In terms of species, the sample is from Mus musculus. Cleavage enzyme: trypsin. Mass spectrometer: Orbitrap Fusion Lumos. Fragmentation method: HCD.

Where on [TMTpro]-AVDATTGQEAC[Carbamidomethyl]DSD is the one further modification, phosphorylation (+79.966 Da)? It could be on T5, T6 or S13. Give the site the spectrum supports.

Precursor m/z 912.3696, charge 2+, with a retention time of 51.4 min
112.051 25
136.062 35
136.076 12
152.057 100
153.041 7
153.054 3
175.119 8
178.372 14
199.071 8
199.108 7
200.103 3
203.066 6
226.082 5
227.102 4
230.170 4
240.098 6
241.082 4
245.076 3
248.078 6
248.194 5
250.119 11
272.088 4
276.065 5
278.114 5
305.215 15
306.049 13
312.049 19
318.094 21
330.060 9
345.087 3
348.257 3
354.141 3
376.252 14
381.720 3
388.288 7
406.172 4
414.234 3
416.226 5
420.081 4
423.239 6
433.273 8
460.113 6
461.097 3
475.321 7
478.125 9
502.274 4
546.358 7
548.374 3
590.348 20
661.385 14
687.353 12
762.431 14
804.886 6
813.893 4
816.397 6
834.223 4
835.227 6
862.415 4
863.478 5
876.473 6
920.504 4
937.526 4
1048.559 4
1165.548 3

Fits S13, not T6: b6 at 863.478, b7 at 920.504 and b8 at 1048.559. Modification at S13 explains b5 at 762.431, b6 at 863.478 and b8 at 1048.559; modification at T5 does not. Result: site S13, [TMTpro]-AVDATTGQEAC[Carbamidomethyl]DS[Phospho]D.

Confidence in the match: 0.99
What each peak is: b1 (376.25), b2 (475.32), b3 (590.35), b4 (661.39), b5 (762.43), b6 (863.48), b7 (920.50), b8 (1048.56), y2-H3PO4 (203.07), y3-H3PO4 (318.09), y4-H3PO4 (478.13), a1 (348.26), cleaved tag (305.22)